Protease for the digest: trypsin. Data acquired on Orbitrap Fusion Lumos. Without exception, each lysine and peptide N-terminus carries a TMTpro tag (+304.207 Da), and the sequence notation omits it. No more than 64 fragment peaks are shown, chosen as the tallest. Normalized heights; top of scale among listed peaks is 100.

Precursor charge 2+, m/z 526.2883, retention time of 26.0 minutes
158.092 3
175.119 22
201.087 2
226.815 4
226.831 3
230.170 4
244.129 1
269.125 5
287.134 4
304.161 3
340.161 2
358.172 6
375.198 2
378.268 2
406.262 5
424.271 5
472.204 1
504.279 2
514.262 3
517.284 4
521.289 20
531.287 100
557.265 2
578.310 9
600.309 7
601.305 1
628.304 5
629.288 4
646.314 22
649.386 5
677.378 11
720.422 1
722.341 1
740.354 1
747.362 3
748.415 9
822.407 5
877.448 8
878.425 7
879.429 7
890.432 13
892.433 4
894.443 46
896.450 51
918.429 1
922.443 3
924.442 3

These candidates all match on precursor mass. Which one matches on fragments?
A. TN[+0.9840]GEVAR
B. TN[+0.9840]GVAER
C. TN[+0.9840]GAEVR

Option B, TN[+0.9840]GVAER. Ion types: b and y; matched: 7 for A, 10 for B and 7 for C.

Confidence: secure
Peak identities:
m/z 175.119: y1
m/z 304.161: y2
m/z 375.198: y3
m/z 531.287: y5
m/z 646.314: y6
m/z 406.262: b1
m/z 521.289: b2
m/z 578.310: b3
m/z 677.378: b4
m/z 748.415: b5
m/z 158.092: y1-NH3
m/z 287.134: y2-NH3
m/z 358.172: y3-NH3
m/z 514.262: y5-NH3
m/z 628.304: y6-H2O
m/z 629.288: y6-NH3
m/z 378.268: a1
m/z 649.386: a4
m/z 720.422: a5
m/z 517.284: prec-H2O 2+
m/z 201.087: internal AE